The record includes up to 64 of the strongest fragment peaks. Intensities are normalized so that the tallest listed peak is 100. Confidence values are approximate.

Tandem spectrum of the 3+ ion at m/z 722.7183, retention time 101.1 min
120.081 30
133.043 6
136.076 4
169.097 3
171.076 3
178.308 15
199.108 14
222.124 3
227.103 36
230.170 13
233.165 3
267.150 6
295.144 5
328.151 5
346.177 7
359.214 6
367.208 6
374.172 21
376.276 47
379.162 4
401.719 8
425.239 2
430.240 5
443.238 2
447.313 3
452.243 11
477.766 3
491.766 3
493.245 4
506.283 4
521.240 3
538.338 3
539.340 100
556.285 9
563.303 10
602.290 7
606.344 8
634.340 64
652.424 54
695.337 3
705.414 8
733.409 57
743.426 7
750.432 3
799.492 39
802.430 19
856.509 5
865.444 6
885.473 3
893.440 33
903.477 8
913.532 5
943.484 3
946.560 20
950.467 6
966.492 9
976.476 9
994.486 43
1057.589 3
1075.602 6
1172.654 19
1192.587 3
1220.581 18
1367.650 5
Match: (tmt)-EFGAVC(cam)TPEFFLYK(tmt)
P(correct): 99%
Modified residues: a TMT 6/10/11-plex tag on the N-terminus, carbamidomethylation on C6 and a TMT 6/10/11-plex tag on K14
Mass error: +2.7 ppm
Bonds covered: 13 of 13
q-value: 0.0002
Peak labels:
- 120.081: immonium F
- 133.043: immonium C(cam)
- 136.076: immonium Y
- 199.108: int. TP
- 227.103: int. PE
- 230.170: intact tag
- 267.150: int. FF-CO
- 295.144: int. FF
- 328.151: int. TPE
- 359.214: b1+
- 374.172: int. PEF
- 376.276: y1+
- 506.283: b2+
- 521.240: int. PEFF
- 539.340: y2+
- 563.303: b3+
- 606.344: a4+
- 634.340: b4+
- 652.424: y3+
- 705.414: a5+
- 733.409: b5+
- 799.492: y4+
- 802.430: y11++
- 865.444: a6+
- 893.440: b6+
- 946.560: y5+
- 966.492: a7+
- 976.476: b7-H2O+
- 994.486: b7+
- 1057.589: y6-H2O+
- 1075.602: y6+
- 1172.654: y7+
- 1192.587: a9+
- 1220.581: b9+
- 1367.650: b10+

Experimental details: The analysed material came from Arabidopsis thaliana. Sample details: strain: Col-4; material: seedlings; genotype: wild type; medium: half-strength Murashige and Skoog, 1% sucrose, agar; fraction: 5. Enzymatic digestion was performed using trypsin. The mass spectrometer used was Orbitrap Fusion Lumos, with HCD as the fragmentation method.